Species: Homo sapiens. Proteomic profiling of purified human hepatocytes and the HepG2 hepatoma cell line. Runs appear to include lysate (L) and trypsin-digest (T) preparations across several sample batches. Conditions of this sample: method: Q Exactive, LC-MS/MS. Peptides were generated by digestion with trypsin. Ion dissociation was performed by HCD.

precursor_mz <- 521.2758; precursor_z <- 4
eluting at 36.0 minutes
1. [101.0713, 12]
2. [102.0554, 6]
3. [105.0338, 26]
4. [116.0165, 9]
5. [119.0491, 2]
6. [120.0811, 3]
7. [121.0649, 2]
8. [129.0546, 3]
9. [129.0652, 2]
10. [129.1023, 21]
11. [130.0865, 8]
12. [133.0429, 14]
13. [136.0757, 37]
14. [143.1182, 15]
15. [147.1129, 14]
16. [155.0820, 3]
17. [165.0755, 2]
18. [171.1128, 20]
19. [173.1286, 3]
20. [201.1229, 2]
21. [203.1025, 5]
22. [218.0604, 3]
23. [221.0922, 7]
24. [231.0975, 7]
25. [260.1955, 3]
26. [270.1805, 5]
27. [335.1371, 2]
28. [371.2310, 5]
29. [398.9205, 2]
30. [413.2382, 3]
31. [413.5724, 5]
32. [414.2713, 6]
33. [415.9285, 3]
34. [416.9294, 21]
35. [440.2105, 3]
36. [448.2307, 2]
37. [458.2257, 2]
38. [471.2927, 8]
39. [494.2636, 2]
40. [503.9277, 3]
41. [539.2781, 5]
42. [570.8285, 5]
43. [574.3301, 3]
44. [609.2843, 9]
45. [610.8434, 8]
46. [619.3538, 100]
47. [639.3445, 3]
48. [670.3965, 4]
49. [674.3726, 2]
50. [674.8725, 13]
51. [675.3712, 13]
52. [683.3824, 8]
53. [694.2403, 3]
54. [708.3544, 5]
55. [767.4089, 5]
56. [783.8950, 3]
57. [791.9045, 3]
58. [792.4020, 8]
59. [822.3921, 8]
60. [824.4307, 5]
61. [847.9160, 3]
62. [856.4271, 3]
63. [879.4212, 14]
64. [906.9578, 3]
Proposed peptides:
#1 VAVTEGC(+57.02)QPSRVQAQGPGLK (0.99)
PTMs: carbamidomethylation on C7
Chemical formula: C87H148N28O29S
Calculated monoisotopic mass: 2081.0688 Da
Protein: Filamin-B (FLNB, O75369)
Organism: Homo sapiens
Observed mass: 2081.074 Da
Residues whose order the peaks leave open: V1-A2, G6-C7, S10-Q15, P17-G18
Fragment matches: 101.0713 Q immonium | 102.0554 E immonium | 129.1023 y1-H2O | 130.0865 y1-NH3 | 133.0429 C(cam) immonium | 143.1182 a2 | 147.1129 y1 | 155.0820 internal GP | 171.1128 b2 | 173.1286 internal VT-CO | 201.1229 internal VT | 203.1025 internal TE-CO | 218.0604 internal GC(+57.02) | 231.0975 internal TE | 260.1955 y2 | 270.1805 b3 | 371.2310 b4 | 413.2382 y12+++ | 414.2713 y4 | 471.2927 y5 | 539.2781 b6-H2O | 570.8285 y11++ | 610.8434 y12-NH3++ | 619.3538 y12++ | 674.3726 y13-H2O++ | 674.8725 y13-NH3++ | 675.3712 y13-NH3++ iso1 | 683.3824 y13++ | 791.9045 y15++ | 847.9160 y16-NH3++ | 856.4271 y16++ | 906.9578 y17++